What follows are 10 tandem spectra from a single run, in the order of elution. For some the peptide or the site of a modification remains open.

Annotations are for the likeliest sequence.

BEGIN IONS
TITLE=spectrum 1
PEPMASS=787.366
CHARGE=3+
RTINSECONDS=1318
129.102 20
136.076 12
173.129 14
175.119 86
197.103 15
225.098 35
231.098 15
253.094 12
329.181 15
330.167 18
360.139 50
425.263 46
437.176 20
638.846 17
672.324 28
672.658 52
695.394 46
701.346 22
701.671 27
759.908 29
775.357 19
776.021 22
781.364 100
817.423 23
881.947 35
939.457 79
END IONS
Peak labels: y1 (175.119); y3 (425.263); y10^2 (638.846); y11^2 (695.394); y12^2 (759.908); y13^2 (817.423); y14^2 (881.947); y15^2 (939.457); y16^3 (672.324); a2 (231.098); parent-H2O^3 (781.364); internal-SH-CO (197.103); internal-SH (225.098); internal-HD (253.094); y16^3 iso1 (672.658)
Candidates:
1. EESHDEDEIRPVQQQDLHR | 0.90

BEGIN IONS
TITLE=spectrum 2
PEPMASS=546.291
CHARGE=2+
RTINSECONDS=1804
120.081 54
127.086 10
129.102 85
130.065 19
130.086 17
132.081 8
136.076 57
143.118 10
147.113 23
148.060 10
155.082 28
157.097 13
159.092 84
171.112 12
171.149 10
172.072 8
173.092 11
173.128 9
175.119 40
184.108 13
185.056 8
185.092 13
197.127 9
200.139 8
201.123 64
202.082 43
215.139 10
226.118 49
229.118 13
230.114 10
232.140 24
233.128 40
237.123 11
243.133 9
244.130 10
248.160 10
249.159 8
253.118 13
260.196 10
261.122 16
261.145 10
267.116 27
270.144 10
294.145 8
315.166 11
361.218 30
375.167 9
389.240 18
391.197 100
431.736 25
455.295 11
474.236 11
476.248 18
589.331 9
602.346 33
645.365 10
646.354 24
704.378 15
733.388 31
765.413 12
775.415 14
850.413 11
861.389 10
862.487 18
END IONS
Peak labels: y1 (148.060); y2 (261.145); y3 (389.240); y6 (602.346); y7 (765.413); y8^2 (431.736); b3 (230.114); y2-H2O (243.133); imm Y (136.076)
Candidates:
1. GATPYGGVKLE | 0.80

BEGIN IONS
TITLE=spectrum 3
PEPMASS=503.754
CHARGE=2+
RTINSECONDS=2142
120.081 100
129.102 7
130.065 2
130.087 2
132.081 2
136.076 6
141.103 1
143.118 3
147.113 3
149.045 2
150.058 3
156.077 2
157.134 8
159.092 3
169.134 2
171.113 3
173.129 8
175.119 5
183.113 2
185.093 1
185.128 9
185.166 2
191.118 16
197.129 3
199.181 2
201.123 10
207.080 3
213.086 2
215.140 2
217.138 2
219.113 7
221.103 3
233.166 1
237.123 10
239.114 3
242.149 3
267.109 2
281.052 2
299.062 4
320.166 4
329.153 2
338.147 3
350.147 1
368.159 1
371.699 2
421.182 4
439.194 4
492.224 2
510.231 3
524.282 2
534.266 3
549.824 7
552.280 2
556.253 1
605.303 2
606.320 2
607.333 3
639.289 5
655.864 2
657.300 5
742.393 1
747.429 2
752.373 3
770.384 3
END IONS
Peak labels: y2 (237.123); b2 (219.113); b5 (556.253); b6 (657.300); b6^2 (329.153); b7 (770.384); b6-H2O (639.289); b7-H2O (752.373); a2 (191.118); a7 (742.393); internal-TI-H2O (197.129); internal-TI (215.140); internal-HT-H2O (221.103); internal-HT (239.114); internal-EH (267.109); internal-AEH (338.147); internal-EHT-H2O (350.147); internal-EHT (368.159); internal-AEHT (439.194); imm F (120.081)
Candidates:
1. FAAEHTIFA | 0.35

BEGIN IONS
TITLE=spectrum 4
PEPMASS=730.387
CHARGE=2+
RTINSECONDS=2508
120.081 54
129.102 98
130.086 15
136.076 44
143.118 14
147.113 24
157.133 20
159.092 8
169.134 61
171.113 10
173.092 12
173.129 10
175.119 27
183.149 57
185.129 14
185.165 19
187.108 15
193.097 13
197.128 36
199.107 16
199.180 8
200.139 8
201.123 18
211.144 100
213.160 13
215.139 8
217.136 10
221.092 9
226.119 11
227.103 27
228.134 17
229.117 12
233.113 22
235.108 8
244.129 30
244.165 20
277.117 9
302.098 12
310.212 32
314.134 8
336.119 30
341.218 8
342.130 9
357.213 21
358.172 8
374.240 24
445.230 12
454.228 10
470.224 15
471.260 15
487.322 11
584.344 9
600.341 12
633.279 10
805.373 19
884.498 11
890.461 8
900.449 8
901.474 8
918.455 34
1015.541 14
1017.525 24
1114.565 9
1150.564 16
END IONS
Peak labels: none made
Candidates: unknown

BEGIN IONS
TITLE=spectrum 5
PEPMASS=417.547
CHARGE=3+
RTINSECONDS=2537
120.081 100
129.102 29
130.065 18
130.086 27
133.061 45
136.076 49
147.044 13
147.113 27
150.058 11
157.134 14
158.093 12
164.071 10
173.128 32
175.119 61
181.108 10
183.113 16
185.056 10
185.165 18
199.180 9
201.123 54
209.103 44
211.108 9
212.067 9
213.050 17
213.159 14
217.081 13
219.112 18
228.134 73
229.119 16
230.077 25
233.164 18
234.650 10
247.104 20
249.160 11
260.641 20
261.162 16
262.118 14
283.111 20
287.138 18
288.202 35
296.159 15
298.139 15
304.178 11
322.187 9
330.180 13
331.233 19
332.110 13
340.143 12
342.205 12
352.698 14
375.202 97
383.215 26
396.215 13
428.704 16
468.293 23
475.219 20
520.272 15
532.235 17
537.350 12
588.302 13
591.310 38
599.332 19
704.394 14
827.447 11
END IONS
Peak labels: y1 (147.113); y3 (331.233); y4 (468.293); y4^2 (234.650); y5 (599.332); y7 (827.447); y1-H2O (129.102); y1-NH3 (130.086); b4-CH4SO (475.219); b5-CH4SO (588.302); a2 (283.111); parent-CH4SO^3 (396.215); imm Y (136.076)
Candidates:
1. M[+15.9949]YLDIMHALK | 0.70

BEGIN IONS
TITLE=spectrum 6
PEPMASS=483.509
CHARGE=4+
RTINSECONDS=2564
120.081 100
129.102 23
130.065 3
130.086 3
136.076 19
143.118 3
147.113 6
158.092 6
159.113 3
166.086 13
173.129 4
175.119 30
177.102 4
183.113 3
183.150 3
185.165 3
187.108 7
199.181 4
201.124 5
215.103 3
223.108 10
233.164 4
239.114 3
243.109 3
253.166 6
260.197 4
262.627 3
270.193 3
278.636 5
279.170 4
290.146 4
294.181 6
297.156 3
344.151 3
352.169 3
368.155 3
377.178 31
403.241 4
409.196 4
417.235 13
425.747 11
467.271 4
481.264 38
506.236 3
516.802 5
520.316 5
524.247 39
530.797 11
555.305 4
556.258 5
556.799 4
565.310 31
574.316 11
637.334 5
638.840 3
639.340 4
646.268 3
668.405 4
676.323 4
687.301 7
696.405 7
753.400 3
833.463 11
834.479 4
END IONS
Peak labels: y1 (175.119); y2 (290.146); y3 (377.178); y4 (524.247); y4^2 (262.627); y5 (637.334); b2 (270.193); b6 (696.405); b7 (833.463); b7^2 (417.235); b8^2 (481.264); b9^2 (530.797); b10^2 (574.316); y1-NH3 (158.092); y4-H2O (506.236); b2-NH3 (253.166); b5-H2O (565.310); b11-H2O^2 (638.840); b11-NH3^2 (639.340); a6 (668.405); internal-VS-CO (159.113); internal-SL-CO (173.129); internal-SL-H2O (183.113); internal-VS (187.108); internal-SL (201.124); imm F (120.081)
Candidates:
1. LRPESLHQVSFLFSDR | 0.99

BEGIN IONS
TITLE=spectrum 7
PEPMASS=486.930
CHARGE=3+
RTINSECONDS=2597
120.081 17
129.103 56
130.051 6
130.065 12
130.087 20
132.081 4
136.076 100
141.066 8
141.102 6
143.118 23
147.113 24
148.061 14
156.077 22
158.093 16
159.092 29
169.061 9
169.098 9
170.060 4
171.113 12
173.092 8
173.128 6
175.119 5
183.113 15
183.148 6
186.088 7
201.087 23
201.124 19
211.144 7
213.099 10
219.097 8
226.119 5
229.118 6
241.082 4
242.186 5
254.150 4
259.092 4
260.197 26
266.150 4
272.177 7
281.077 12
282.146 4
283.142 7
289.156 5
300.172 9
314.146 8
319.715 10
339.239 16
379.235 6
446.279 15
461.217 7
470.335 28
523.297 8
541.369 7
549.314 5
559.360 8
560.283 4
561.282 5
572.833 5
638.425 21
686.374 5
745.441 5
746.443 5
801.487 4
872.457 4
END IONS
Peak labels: y1 (147.113); y2 (260.197); y3 (446.279); y4 (559.360); y5 (745.441); y8^2 (523.297); y9^2 (572.833); b2 (186.088); y1-H2O (129.103); y1-NH3 (130.087); y2-H2O (242.186); b2-NH3 (169.061); a2 (158.093); imm W (159.092)
Candidates:
1. NAEVGDKWIWLK | 0.99

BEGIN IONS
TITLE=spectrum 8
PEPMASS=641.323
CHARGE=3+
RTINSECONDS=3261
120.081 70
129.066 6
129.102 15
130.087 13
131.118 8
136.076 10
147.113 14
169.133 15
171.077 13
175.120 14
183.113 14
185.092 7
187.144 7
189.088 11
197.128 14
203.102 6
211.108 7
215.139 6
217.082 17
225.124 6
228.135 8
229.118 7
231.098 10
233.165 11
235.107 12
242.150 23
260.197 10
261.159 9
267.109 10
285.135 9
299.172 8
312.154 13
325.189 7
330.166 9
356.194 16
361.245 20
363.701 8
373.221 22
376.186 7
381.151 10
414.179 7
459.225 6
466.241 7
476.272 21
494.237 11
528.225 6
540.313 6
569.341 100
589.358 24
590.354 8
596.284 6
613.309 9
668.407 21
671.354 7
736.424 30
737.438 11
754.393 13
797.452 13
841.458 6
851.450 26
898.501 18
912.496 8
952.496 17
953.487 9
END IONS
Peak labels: y1 (147.113); y2 (260.197); y3 (361.245); y4 (476.272); y5 (589.358); y6 (736.424); y7 (851.450); y8 (952.496); b2 (228.135); b4 (494.237); b6 (754.393); y1-H2O (129.102); y1-NH3 (130.087); b2-NH3 (211.108); b5-H2O^2 (312.154); a4 (466.241); internal-LN[+0.9840]T (330.166); internal-FLN[+0.9840] (376.186); internal-NEH (381.151); internal-EHF (414.179); internal-NEHF (528.225); imm F (120.081)
Candidates:
1. LNEHFLN[+0.9840]TTDFLDTIK | 0.90

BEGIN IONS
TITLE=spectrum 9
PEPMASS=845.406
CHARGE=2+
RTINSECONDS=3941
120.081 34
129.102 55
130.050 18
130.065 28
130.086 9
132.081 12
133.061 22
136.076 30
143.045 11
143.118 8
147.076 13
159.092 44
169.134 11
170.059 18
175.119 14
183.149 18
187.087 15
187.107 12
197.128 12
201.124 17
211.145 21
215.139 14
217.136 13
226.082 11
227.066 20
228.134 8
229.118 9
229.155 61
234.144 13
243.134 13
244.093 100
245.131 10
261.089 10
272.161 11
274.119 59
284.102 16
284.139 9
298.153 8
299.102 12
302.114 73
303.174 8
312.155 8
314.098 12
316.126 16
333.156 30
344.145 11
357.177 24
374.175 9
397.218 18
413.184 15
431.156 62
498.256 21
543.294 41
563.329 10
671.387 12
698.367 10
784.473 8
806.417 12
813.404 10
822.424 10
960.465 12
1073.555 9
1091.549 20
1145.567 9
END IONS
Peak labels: y2 (234.144); y4 (498.256); y6 (698.367); y7 (813.404); y8 (960.465); y9 (1073.555); b2 (244.093); b3 (357.177); y1-H2O (129.102); y1-NH3 (130.086); b2-H2O (226.082); b2-NH3 (227.066); internal-IME (374.175); imm F (120.081); imm Y (136.076)
Candidates:
1. DQIMELFDSITYSK | 0.99

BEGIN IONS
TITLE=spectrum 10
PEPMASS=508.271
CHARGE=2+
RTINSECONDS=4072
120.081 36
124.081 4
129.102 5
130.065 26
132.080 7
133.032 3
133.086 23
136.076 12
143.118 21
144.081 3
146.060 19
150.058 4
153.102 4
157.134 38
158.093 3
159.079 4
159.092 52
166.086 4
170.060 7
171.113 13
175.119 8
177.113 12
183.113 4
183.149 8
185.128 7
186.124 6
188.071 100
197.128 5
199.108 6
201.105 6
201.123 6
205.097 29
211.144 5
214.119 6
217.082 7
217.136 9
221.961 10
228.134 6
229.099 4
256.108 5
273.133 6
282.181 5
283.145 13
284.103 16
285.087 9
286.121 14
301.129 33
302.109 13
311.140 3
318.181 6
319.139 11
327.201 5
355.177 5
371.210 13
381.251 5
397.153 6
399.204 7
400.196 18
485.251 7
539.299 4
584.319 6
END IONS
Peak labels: y1 (205.097); y2 (319.139); b2 (185.128); b3 (371.210); b4 (485.251); b5 (584.319); y2-H2O (301.129); a2 (157.134); internal-NVI (327.201); internal-WNV (400.196); imm W (159.092)
Candidates:
1. AIWNVINW | 0.90

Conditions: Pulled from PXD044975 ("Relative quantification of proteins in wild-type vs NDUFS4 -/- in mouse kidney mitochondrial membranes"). Sample origin: Mus musculus. Sample details: material: kidney mitochondrial membranes; genotype: wild type; health: healthy; time: age 4-5 weeks. The peptides result from digestion with trypsin. Fragment spectra were generated by HCD and measured on Q Exactive HF.